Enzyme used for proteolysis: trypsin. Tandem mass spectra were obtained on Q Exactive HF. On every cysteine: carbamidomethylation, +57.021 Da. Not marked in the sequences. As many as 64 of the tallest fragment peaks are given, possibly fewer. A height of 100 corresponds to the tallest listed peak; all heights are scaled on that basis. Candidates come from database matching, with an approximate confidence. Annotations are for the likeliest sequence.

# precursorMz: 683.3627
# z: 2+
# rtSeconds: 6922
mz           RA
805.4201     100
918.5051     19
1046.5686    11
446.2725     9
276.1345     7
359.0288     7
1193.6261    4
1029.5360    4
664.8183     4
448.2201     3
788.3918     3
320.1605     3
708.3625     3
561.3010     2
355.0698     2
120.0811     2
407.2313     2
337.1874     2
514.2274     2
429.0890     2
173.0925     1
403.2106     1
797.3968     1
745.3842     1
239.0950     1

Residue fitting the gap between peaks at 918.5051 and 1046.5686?
With a residue mass of 128.0586, glutamine (Q) matches the gap of 128.0635.

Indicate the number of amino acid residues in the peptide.
12 residues.

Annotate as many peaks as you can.
y4	446.2725
y6	708.3625
y7++	403.2106
y8	918.5051
y9	1046.5686
y10	1193.6261
b2	173.0925
b3	320.1605
b4	448.2201
b5	561.3010
b7	805.4201
y9-NH3	1029.5360
b7-NH3	788.3918
int. FQ	276.1345
imm F	120.0811

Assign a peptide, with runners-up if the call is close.
TAFQIPFDATVR - 99%

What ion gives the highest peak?
The m/z 805.4201 peak is b7, meaning the first 7 residues (TAFQIPF), charge 1+.